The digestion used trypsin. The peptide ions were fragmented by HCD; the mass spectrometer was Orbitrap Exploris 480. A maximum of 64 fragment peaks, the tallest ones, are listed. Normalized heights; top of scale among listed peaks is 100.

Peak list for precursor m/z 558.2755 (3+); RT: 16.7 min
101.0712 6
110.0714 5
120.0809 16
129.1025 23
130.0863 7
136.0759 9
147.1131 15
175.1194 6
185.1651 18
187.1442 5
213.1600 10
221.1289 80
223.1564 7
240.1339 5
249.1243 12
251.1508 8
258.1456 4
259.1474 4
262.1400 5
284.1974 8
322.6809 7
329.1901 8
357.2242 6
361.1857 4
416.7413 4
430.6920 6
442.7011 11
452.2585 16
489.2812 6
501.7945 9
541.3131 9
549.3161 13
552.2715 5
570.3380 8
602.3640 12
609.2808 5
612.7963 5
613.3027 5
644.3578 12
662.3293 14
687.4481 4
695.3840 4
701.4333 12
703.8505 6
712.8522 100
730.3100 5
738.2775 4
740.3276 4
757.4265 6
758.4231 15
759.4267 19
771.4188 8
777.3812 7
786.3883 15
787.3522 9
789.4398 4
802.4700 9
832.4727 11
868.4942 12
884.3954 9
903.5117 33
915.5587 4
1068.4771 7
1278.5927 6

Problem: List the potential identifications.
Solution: TFTVRPSPGPHSM(ox)DK
Confidence in the match: 0.99

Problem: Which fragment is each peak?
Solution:
147.1131 → y1
262.1400 → y2
884.3954 → y8
442.7011 → y8 2+
1068.4771 → y10
612.7963 → y11 2+
662.3293 → y12 2+
712.8522 → y13 2+
786.3883 → y14 2+
249.1243 → b2
129.1025 → y1-H2O
130.0863 → y1-NH3
703.8505 → y13-H2O 2+
777.3812 → y14-H2O 2+
771.4188 → b7-H2O
221.1289 → a2
552.2715 → precursor-H2O 3+
357.2242 → int TVR
110.0714 → immonium H
120.0809 → immonium F
613.3027 → y11 2+ iso1

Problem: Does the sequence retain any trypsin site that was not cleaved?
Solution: None.

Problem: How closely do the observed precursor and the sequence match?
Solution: Calculated m/z 558.2752 implies an error of +0.5 ppm.